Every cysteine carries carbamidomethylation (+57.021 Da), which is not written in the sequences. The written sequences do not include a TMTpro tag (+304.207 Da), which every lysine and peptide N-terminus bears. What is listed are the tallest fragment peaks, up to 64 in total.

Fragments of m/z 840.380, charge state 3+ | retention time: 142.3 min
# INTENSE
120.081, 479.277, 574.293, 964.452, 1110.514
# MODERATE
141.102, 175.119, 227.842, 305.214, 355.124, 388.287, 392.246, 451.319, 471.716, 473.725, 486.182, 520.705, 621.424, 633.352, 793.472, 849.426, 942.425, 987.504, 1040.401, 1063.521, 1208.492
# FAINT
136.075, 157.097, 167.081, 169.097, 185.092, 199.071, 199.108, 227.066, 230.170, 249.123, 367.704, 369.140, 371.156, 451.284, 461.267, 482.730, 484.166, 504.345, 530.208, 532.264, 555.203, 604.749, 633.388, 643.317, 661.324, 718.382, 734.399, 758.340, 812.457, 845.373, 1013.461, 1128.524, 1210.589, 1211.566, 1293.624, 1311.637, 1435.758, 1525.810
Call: SSPGTDDVFTPAPSDS(ph)PSSQR [strong]
PTMs: phosphorylation on S16; Calculated mass: 2518.1185 Da; Matched intensity: 69%; Backbone bonds with an ion: 12 of 20; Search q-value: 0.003; Protein: Sodium/hydrogen exchanger 1 (SLC9A1, P19634); Location: 770-790; Taxon: Homo sapiens; Specificity: one end was not made by the enzyme; Residues whose order the peaks leave open: P3-G4, P11-A12, P13-S16, P17-Q20
Fragment ions:
- 120.081: imm. F
- 141.102: int. PA-CO
- 157.097: int. SP-CO
- 167.081: int. SP-H2O
- 169.097: int. PA
- 175.119: y1+
- 185.092: int. SP
- 199.108: int. TP
- 249.123: int. FT
- 305.214: intact tag
- 371.156: int. PGTD
- 392.246: b1+
- 451.284: a2+
- 461.267: b2-H2O+
- 471.716: y9-H3PO4++
- 479.277: b2+
- 486.182: int. PGTDD
- 520.705: y9++
- 574.293: y5+
- 604.749: y11++
- 633.352: b4+
- 643.317: y6-H3PO4+
- 734.399: b5+
- 758.340: y7-H3PO4+
- 845.373: y8-H3PO4+
- 849.426: b6+
- 942.425: y9-H3PO4+
- 964.452: b7+
- 1013.461: y10-H3PO4+
- 1040.401: y9+
- 1063.521: b8+
- 1110.514: y11-H3PO4+
- 1208.492: y11+
- 1210.589: b9+
- 1211.566: y12-H3PO4+
- 1293.624: b10-H2O+
- 1311.637: b10+

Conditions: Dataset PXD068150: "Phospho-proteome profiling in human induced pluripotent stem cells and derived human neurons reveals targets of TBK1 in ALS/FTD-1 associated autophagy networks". The sample originates from Homo sapiens. Sample details: method: TMTpro 18-plex, Orbitrap HCD MS2. The proteins had been digested by trypsin. MS2 fragmentation method: HCD.